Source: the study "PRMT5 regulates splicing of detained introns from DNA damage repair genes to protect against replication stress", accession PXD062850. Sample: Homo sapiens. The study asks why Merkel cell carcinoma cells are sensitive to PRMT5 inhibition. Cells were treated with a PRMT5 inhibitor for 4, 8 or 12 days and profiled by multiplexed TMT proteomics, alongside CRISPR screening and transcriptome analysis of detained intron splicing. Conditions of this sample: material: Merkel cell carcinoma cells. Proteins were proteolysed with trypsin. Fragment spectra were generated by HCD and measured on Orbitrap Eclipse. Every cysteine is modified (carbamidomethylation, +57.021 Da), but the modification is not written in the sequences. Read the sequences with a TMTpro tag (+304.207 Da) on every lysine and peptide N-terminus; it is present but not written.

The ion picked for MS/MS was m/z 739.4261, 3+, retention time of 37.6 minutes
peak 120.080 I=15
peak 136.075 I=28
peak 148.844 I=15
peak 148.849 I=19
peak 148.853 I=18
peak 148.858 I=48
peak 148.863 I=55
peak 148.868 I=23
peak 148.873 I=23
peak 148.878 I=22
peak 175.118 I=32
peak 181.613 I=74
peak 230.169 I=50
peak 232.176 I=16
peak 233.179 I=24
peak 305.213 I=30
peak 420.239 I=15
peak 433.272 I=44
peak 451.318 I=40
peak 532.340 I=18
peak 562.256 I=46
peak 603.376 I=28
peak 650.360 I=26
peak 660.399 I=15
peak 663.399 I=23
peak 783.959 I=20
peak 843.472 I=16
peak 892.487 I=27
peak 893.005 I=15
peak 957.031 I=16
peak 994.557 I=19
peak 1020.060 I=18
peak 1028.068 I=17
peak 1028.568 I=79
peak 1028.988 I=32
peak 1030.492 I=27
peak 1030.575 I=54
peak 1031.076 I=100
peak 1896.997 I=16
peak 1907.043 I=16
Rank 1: QVAGTMKLELAQYR
P(correct): 0.99
Modified residues: only the fixed ones
Elemental formula: C86[13C]14H168N22[15N]4O27S
Precursor mass error: -3.6 ppm
Matched intensity: 22%
Cleavages seen: 7 of 13
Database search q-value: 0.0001
Neutral mass: 2215.256 Da
Matched peaks:
peak 120.080 I=15 = ?
peak 136.075 I=28 = imm Y
peak 148.844 I=15 = ?
peak 148.849 I=19 = ?
peak 148.853 I=18 = ?
peak 148.858 I=48 = ?
peak 148.863 I=55 = ?
peak 148.868 I=23 = ?
peak 148.873 I=23 = ?
peak 148.878 I=22 = ?
peak 175.118 I=32 = y1
peak 181.613 I=74 = ?
peak 230.169 I=50 = ?
peak 232.176 I=16 = ?
peak 233.179 I=24 = ?
peak 305.213 I=30 = cleaved tag
peak 420.239 I=15 = ?
peak 433.272 I=44 = b1
peak 451.318 I=40 = ?
peak 532.340 I=18 = b2
peak 562.256 I=46 = ?
peak 603.376 I=28 = b3
peak 650.360 I=26 = y5
peak 660.399 I=15 = b4
peak 663.399 I=23 = ?
peak 783.959 I=20 = b9²⁺
peak 843.472 I=16 = ?
peak 892.487 I=27 = b6
peak 893.005 I=15 = ?
peak 957.031 I=16 = ?
peak 994.557 I=19 = ?
peak 1020.060 I=18 = ?
peak 1028.068 I=17 = ?
peak 1028.568 I=79 = ?
peak 1028.988 I=32 = ?
peak 1030.492 I=27 = ?
peak 1030.575 I=54 = ?
peak 1031.076 I=100 = ?
peak 1896.997 I=16 = ?
peak 1907.043 I=16 = ?